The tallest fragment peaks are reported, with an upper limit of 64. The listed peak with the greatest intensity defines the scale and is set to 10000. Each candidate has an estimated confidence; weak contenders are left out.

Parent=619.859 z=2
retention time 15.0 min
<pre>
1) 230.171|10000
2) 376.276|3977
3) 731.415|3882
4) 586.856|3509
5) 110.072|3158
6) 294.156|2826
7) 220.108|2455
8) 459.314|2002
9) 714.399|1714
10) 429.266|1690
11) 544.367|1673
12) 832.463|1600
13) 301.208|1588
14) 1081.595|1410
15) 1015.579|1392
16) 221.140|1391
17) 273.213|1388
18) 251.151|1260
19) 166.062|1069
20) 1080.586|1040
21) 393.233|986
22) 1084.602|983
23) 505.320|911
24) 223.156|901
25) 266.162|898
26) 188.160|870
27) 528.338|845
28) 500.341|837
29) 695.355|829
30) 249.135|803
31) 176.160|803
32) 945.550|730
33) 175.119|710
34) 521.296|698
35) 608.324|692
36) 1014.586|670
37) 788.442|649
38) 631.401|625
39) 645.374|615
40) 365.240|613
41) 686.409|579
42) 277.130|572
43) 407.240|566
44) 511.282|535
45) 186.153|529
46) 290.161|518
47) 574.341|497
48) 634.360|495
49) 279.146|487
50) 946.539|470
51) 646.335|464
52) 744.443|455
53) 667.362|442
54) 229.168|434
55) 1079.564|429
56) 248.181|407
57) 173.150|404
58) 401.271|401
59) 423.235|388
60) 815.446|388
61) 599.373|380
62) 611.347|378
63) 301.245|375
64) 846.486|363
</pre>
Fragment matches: 376.276: y1 +K(+229.16); 544.367: y3 +PA; 631.401: y4 +S; 846.486: y6 +QS; 393.233: b1 +(+229.16)-Y; 521.296: b2 +Q; 608.324: b3 +S; 695.355: b4 +S; 365.240: a1; 667.362: a4; 611.347: precursor-NH3(2+); 230.171: whole tag
Match: (+229.16)-YQSSPAK(+229.16) [65%]
Neutral mass: 1237.703 Da

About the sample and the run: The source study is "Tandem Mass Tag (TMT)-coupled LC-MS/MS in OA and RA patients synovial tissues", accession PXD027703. Species of origin: Homo sapiens. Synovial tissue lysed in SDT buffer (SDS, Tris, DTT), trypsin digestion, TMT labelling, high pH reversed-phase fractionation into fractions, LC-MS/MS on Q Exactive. The sample: run type: fraction series; material: synovial tissue; mixed groups: rheumatoid arthritis pools and osteoarthritis pools; extract: high pH reversed-phase peptide fraction. Digested with trypsin. Run on Q Exactive, fragmented with HCD.